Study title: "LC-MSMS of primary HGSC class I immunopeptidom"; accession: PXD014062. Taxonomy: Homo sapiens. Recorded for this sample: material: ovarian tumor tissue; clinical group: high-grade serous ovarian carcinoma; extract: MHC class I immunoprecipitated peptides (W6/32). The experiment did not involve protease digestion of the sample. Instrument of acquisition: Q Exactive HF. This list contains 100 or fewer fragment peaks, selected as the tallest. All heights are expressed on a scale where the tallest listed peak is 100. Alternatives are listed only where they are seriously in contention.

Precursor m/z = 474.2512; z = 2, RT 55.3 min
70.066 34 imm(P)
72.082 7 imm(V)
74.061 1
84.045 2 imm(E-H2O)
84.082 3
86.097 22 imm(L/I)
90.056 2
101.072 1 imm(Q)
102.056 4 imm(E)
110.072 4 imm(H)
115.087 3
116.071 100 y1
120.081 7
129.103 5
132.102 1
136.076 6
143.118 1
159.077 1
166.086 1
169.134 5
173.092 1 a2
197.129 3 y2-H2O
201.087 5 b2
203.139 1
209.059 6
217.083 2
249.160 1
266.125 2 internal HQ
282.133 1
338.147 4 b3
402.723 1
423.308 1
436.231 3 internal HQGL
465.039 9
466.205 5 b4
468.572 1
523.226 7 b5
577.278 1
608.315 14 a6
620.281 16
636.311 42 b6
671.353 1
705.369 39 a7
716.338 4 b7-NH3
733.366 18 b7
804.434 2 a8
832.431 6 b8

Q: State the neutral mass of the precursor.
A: 946.488 Da; that is (m/z − 1.00728) times 2.

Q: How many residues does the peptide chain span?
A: The peptide is 9 residues long.

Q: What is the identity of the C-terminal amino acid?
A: P, that is, proline.

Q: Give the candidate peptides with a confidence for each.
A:
- AEHQGLPVP	near certain

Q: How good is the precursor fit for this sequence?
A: The computed m/z is 474.2509; the error is therefore +0.7 ppm.

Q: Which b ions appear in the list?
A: b2, b3, b4, b5, b6, b7 and b8.

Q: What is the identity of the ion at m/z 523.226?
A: The peak at m/z 523.226 is the ion b5, which here means the first 5 residues (AEHQG), charge 1+.